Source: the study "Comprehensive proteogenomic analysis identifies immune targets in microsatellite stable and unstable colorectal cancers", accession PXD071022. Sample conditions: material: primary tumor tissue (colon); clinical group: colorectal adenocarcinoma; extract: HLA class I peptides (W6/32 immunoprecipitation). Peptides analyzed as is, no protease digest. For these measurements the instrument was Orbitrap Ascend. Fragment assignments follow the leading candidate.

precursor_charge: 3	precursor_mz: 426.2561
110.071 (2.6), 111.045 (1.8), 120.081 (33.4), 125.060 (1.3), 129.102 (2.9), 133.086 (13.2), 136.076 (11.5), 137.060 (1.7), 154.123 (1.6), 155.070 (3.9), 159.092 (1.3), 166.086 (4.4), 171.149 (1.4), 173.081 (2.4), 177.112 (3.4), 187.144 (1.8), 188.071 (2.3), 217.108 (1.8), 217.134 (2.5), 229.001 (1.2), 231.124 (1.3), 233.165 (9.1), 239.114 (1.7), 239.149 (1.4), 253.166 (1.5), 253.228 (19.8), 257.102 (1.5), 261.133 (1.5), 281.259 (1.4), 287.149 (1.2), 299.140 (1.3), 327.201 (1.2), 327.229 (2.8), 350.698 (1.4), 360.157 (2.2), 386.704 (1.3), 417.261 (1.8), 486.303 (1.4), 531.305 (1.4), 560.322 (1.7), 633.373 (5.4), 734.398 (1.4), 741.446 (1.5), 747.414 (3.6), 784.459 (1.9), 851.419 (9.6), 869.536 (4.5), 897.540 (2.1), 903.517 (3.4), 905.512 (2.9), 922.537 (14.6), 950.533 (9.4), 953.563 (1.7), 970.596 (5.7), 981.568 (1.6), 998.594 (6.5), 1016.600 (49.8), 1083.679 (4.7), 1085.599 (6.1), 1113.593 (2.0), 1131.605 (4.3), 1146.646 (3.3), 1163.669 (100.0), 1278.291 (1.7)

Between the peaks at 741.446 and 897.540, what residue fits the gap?
Subtraction gives 156.094, which matches the residue mass of arginine (R) (156.101).

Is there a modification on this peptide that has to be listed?
None to report.

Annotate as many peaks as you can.
y1 +F = 166.086; y5 = 633.373; y6 +N = 747.414; y7 +R = 903.517; y8 +I = 1016.600; y9 +F = 1163.669; b6 = 741.446; b7 +R = 897.540; b8 +T = 998.594; y9-NH3 = 1146.646; b8-NH3 = 981.568; a2 = 233.165; a8 = 970.596; internal FIR = 417.261; internal FIRN = 531.305; imm. F = 120.081

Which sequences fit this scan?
{"IFIRNPRTLF": "99%"}

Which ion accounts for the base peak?
m/z 1163.669 is labelled y9, which refers to the last 9 residues (FIRNPRTLF), charge 1+.

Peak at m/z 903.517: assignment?
That's y7 at m/z 903.517, in other words the last 7 residues (RNPRTLF), charge 1+.

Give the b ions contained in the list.
b6, b7 and b8.

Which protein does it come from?
Unconventional myosin-Ib (MYO1B, O43795), residues 685 to 694.